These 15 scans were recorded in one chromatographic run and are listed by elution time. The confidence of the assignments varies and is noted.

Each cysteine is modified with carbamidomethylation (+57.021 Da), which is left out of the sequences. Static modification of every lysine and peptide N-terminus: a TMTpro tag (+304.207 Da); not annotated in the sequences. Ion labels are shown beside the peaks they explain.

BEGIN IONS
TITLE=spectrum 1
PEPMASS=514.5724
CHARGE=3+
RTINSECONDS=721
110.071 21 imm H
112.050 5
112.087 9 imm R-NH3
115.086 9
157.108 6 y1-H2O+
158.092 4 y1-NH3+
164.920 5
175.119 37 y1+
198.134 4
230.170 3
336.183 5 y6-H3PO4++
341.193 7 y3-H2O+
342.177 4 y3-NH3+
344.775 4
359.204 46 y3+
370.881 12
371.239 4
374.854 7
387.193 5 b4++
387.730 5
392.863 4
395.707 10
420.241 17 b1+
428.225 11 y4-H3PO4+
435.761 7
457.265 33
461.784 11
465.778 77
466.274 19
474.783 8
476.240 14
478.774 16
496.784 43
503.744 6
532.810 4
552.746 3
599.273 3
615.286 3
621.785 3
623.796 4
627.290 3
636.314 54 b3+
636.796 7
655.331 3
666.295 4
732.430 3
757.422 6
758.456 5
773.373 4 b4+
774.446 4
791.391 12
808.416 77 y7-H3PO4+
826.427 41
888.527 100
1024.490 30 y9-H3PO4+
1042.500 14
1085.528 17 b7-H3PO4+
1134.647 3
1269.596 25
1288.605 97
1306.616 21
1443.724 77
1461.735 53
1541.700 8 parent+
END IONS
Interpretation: DTDHSRS[+79.9663]PSR (0.98)

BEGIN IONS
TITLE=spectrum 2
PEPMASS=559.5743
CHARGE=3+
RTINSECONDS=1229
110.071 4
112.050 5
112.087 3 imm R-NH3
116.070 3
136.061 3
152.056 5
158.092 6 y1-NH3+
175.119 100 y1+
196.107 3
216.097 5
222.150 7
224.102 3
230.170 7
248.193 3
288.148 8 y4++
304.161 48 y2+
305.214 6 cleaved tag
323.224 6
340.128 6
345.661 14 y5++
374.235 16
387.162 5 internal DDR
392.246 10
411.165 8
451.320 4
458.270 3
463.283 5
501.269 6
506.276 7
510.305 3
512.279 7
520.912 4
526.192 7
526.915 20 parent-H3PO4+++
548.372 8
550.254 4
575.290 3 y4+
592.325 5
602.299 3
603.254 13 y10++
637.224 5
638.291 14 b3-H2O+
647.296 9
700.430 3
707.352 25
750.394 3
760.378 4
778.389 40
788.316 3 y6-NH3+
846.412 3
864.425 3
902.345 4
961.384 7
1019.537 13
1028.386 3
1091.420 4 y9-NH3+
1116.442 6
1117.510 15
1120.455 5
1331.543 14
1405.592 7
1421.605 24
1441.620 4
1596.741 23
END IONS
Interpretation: S[+79.9663]PSSEDDRDER (0.95)

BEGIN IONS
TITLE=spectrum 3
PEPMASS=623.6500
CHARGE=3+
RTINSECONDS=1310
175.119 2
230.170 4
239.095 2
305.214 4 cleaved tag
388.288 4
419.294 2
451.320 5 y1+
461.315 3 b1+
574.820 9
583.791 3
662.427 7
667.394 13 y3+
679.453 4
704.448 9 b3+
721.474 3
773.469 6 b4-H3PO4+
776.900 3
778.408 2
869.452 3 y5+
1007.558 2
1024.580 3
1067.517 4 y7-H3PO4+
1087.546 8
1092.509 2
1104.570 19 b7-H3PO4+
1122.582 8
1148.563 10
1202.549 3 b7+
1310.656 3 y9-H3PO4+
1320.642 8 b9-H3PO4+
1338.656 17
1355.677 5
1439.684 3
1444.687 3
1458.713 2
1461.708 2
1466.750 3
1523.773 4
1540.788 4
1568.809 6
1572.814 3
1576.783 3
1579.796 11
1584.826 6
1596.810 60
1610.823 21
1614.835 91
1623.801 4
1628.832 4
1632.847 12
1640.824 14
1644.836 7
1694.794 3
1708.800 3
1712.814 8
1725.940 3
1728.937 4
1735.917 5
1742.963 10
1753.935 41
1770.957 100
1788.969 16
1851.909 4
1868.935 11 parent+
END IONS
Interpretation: RSRS[+79.9663]ESDSEK (0.75); else RSRSES[+79.9663]DSEK (0.10); else anything else (0.15)

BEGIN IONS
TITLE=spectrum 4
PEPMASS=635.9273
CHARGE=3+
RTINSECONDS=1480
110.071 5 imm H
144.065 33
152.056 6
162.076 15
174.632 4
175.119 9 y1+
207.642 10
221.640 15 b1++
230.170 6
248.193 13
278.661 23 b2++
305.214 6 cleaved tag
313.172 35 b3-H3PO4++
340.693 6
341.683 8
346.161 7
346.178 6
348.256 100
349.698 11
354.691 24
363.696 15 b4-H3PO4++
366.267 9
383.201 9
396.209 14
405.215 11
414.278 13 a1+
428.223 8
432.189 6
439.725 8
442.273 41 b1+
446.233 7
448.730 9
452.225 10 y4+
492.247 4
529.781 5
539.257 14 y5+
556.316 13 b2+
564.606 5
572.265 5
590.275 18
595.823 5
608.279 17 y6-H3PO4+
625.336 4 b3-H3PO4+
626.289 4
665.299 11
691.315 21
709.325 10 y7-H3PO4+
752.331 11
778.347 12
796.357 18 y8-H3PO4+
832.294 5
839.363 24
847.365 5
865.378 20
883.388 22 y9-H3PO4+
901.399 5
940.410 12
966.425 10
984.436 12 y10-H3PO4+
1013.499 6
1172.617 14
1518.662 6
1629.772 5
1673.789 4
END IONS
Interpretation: HNS[+79.9663]TTSSTS[+79.9663]SGGYR (0.40); else HNS[+79.9663]TTSST[+79.9663]SSGGYR (0.40); else HNS[+79.9663]TTSS[+79.9663]TSSGGYR (0.10)

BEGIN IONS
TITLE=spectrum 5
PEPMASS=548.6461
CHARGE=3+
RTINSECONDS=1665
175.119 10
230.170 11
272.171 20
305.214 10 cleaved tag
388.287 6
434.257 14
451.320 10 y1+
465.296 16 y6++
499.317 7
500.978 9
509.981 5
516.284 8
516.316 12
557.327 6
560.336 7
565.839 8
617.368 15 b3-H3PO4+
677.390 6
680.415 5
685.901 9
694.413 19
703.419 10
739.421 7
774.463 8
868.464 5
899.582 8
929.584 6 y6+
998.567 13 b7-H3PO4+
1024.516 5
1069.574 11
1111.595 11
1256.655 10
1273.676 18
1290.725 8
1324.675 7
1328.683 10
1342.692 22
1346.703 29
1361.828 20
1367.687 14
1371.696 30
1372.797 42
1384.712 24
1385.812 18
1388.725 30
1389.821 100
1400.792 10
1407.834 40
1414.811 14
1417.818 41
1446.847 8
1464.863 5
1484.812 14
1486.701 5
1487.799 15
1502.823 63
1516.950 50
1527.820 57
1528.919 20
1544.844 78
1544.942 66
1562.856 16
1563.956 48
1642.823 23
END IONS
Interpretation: SRS[+79.9663]PGRAPK (0.75); else S[+79.9663]RSPGRAPK (0.10)

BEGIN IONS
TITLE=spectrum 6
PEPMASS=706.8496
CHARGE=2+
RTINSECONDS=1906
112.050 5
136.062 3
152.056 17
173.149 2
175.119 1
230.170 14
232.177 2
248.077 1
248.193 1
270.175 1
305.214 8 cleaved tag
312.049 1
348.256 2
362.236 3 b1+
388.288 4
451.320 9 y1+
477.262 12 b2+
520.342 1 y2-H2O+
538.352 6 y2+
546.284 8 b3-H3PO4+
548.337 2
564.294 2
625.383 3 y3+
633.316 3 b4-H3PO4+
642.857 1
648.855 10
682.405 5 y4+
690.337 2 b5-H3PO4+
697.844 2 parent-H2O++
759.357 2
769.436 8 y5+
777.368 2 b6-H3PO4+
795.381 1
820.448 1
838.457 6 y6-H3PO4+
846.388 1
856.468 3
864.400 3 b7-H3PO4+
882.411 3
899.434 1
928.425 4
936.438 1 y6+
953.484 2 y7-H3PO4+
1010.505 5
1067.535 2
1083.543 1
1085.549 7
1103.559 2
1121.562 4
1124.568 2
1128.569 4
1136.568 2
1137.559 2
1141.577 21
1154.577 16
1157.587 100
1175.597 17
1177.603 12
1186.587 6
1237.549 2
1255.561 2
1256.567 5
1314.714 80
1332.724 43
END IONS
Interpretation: GDS[+79.9663]SGSSK (0.75); else GDSS[+79.9663]GSSK (0.20)

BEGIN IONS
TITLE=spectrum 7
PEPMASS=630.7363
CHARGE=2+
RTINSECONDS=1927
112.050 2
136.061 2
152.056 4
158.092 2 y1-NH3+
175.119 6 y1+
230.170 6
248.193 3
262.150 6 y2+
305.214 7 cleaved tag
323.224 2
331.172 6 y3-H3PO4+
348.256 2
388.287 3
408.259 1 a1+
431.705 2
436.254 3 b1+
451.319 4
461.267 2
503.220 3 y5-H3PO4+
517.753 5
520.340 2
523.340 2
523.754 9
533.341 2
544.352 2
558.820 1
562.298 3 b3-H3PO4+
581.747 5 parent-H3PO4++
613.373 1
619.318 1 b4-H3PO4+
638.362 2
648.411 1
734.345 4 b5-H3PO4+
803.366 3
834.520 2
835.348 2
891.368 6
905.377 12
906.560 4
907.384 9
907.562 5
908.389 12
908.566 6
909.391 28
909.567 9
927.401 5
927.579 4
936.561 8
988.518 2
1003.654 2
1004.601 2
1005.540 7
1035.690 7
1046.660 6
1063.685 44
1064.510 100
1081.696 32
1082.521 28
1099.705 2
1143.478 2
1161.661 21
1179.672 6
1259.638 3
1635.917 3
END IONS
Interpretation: MGS[+79.9663]GDS[+79.9663]SR (0.85); else anything else (0.15)

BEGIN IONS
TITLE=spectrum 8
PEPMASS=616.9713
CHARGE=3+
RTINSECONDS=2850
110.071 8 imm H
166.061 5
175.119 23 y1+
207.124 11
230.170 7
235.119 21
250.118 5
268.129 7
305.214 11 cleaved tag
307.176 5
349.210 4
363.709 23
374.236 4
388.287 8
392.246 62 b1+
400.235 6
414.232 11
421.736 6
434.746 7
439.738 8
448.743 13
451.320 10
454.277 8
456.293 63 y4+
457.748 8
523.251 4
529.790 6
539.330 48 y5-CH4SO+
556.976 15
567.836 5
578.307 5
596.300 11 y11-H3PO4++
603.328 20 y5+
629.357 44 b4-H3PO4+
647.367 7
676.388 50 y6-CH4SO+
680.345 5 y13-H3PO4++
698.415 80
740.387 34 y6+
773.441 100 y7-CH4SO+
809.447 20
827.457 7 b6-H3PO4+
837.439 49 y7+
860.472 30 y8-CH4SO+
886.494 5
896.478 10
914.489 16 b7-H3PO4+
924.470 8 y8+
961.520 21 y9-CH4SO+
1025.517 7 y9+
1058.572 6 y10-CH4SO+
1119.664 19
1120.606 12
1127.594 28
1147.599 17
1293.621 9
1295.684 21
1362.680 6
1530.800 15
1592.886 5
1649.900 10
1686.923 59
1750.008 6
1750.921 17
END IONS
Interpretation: SPAS[+79.9663]PTSPHM[+15.9949]PALR (0.98)

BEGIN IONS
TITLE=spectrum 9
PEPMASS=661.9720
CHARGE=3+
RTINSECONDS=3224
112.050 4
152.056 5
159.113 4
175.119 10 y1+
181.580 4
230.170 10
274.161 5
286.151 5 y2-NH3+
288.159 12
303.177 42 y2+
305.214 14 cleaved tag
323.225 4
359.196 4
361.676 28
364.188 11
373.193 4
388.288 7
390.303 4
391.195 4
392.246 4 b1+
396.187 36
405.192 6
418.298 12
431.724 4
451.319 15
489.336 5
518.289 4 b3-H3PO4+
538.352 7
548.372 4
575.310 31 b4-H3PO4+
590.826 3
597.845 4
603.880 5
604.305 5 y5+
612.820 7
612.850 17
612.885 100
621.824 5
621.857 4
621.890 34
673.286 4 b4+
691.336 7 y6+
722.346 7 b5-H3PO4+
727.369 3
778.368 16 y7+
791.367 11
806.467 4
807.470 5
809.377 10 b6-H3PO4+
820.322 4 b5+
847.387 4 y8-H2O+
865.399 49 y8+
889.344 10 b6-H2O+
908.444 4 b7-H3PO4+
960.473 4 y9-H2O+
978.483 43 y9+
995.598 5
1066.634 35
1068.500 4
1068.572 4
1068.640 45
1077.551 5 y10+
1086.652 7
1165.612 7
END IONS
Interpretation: SGS[+79.9663]GM[+15.9949]SVISSSSVDQR (0.95)

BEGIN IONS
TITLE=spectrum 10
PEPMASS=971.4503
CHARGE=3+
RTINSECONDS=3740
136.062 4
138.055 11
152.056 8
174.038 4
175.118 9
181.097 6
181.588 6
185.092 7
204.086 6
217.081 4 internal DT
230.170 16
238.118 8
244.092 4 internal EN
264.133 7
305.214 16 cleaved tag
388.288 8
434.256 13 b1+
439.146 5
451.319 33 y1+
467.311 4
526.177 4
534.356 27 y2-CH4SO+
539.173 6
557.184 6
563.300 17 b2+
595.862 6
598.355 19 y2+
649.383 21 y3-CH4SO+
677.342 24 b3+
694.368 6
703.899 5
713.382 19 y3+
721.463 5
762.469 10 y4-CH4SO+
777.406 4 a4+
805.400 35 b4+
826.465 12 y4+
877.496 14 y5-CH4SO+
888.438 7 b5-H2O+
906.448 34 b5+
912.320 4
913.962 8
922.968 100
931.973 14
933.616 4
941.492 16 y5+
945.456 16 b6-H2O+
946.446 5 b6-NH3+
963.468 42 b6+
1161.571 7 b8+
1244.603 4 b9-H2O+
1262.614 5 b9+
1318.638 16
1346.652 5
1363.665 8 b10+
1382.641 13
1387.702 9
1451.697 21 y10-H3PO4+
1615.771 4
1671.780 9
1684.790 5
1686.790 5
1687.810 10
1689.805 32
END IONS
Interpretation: EENQTGPTTTPS[+79.9663]DTQDLDM[+15.9949]K (0.65); else EENQTGPTTTPSDT[+79.9663]QDLDM[+15.9949]K (0.30)

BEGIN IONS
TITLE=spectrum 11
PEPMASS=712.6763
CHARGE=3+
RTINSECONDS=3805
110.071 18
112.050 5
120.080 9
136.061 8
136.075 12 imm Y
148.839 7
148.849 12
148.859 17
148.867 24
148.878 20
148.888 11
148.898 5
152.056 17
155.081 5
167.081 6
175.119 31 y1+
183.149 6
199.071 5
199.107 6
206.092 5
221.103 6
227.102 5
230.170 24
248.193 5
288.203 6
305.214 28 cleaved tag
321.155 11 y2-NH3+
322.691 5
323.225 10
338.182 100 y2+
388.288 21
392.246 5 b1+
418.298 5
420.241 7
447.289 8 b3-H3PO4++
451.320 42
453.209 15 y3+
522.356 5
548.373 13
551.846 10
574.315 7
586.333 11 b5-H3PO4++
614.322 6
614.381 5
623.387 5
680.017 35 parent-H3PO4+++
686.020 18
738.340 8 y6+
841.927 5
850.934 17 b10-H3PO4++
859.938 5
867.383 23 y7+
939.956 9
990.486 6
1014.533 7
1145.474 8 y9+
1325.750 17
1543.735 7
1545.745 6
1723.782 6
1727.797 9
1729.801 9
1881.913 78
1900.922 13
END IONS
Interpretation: SKS[+79.9663]YDEGLDDYR (0.95)

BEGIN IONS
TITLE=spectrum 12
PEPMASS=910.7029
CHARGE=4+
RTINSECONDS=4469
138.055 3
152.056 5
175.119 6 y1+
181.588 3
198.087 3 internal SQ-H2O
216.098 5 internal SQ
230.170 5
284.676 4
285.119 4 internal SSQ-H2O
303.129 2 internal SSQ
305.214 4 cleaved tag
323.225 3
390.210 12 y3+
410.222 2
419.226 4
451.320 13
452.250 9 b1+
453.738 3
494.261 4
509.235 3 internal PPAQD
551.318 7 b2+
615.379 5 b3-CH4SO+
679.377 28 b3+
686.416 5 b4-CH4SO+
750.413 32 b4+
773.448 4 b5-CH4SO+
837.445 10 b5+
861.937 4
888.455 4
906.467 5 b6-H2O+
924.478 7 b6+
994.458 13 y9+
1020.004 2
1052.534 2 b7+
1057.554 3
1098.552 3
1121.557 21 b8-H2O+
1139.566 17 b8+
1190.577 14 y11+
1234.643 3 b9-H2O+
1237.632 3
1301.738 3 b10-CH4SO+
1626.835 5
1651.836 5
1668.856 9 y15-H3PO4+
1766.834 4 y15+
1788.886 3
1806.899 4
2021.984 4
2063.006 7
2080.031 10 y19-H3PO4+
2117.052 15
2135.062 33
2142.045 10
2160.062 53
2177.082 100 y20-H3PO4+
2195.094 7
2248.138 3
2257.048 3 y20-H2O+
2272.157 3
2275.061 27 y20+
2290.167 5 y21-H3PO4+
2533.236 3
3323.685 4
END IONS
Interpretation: M[+15.9949]VQASSQSLLPPAQDRPRS[+79.9663]PVPSAFSDQSR (0.99)

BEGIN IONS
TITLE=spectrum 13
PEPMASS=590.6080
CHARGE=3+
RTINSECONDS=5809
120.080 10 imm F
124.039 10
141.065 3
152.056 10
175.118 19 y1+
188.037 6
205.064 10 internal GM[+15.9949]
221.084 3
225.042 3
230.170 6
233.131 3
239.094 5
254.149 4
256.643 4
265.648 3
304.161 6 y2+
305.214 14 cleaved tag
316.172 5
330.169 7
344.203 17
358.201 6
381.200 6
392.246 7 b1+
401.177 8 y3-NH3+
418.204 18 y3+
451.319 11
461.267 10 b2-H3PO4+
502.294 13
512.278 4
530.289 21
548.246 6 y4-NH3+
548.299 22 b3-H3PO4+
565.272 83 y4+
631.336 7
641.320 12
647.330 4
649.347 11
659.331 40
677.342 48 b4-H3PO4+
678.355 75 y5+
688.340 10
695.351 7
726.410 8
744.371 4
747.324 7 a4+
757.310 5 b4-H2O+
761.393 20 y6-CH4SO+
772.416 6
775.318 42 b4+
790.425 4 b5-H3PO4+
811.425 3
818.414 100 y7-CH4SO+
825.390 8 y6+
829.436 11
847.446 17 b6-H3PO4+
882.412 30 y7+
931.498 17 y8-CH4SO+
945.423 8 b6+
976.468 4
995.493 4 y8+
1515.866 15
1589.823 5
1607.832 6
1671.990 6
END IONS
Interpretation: SS[+79.9663]SELGM[+15.9949]IFNER (0.90); else SSS[+79.9663]ELGM[+15.9949]IFNER (0.10)

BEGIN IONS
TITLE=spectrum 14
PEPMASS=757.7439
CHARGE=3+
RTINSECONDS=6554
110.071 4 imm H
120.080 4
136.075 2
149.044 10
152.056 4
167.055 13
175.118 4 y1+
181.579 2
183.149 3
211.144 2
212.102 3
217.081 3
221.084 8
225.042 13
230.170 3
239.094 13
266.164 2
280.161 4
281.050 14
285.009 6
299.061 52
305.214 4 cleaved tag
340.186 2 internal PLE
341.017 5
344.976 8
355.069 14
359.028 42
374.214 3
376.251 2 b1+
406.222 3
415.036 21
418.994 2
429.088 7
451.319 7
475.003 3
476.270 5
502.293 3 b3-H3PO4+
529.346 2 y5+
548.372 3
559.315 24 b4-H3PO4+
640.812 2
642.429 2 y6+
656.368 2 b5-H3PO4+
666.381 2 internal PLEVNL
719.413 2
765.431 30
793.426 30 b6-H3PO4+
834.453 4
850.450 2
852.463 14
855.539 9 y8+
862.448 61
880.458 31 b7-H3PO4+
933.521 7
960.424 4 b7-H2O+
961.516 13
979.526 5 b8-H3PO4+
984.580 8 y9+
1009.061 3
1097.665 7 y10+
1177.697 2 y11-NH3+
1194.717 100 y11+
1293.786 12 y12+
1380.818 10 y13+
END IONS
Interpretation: AGS[+79.9663]GPHSVPLEVNLAILGR (0.99)

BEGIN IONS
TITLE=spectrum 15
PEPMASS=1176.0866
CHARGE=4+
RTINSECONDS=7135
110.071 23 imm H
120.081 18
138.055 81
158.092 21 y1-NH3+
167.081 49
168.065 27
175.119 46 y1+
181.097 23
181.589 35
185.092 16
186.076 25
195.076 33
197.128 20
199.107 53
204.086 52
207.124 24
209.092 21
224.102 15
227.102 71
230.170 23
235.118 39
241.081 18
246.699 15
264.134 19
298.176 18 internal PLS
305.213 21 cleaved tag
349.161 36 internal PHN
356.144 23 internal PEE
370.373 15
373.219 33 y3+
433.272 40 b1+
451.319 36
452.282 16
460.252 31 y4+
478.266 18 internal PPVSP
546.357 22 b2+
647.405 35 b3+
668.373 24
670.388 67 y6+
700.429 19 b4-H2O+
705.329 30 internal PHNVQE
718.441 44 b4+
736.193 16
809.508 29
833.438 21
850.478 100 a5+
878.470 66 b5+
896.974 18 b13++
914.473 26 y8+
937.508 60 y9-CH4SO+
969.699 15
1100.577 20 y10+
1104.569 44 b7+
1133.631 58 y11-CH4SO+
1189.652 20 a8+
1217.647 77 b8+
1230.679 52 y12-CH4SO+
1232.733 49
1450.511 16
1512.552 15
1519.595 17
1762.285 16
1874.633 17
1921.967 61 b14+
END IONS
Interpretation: QLTACPELPHNVQEILGLAQPEEPSSPS[+79.9663]PPVSPM[+15.9949]PLSPTR (0.45); else QLTACPELPHNVQEILGLAQPEEPSS[+79.9663]PSPPVSPM[+15.9949]PLSPTR (0.20); else QLTACPELPHNVQEILGLAQPEEPSSPSPPVS[+79.9663]PM[+15.9949]PLSPTR (0.15); else QLTACPELPHNVQEILGLAQPEEPS[+79.9663]SPSPPVSPM[+15.9949]PLSPTR (0.05)

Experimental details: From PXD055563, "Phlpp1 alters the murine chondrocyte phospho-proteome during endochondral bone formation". Sampled organism(s): Mus musculus. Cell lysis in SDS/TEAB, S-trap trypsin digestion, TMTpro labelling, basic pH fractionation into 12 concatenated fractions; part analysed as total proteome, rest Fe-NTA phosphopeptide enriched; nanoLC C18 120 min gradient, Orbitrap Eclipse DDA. Cleaved with trypsin.